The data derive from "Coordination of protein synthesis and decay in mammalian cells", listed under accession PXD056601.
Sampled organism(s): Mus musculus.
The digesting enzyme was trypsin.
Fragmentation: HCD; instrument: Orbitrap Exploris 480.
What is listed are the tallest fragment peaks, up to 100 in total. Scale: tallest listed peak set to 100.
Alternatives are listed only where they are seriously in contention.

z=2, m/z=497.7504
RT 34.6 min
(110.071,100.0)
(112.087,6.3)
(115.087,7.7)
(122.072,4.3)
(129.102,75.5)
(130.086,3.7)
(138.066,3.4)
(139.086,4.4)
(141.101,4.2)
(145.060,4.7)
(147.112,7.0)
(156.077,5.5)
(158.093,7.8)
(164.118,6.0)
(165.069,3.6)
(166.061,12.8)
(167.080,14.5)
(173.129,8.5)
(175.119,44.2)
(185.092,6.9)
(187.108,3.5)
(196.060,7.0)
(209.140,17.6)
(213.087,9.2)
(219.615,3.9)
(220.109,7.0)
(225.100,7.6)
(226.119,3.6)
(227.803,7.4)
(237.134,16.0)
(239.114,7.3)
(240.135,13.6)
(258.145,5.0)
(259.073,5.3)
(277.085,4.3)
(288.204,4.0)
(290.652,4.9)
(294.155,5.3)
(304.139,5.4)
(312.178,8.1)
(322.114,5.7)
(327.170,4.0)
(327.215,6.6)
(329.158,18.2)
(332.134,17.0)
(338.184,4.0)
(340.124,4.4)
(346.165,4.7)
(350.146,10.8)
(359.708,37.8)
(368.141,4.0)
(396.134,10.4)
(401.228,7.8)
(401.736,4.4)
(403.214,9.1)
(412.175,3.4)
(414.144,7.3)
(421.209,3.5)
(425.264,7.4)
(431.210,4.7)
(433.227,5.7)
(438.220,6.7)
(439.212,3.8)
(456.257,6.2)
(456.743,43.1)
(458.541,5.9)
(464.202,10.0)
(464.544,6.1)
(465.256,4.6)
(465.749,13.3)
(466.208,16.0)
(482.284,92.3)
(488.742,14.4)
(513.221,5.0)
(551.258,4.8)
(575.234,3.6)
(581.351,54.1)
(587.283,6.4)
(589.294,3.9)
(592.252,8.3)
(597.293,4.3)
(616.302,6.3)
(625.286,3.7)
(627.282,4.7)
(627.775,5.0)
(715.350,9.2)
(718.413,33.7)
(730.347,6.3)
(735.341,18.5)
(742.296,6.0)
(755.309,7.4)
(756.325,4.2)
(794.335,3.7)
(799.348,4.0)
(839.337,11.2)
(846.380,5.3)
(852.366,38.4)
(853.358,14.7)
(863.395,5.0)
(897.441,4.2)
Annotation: 110.071 immonium H; 112.087 immonium R-NH3; 158.093 y1-NH3; 175.119 y1; 213.087 b2-CH4SO; 259.073 b2-H2O; 277.085 b2; 288.204 y2; 294.155 internal HVG; 350.146 b3-CH4SO; 359.708 y6(2+); 396.134 b3-H2O; 401.228 y7-CH4SO(2+); 414.144 b3; 425.264 y3; 433.227 y7(2+); 465.256 y4-NH3; 465.749 p-CH4SO(2+); 482.284 y4; 488.742 p-H2O(2+); 581.351 y5; 718.413 y6
Likeliest peptide: EM(ox)HVGHLR
Assignment confidence: good, 90%
Other possibilities: none found
Modified residues: oxidation on M2
Formula: C41H67N15O12S
Error: +4.8 ppm
Cleavages seen: 7 of 7
Measured neutral mass: 993.486 Da
Residues the ladder does not order: none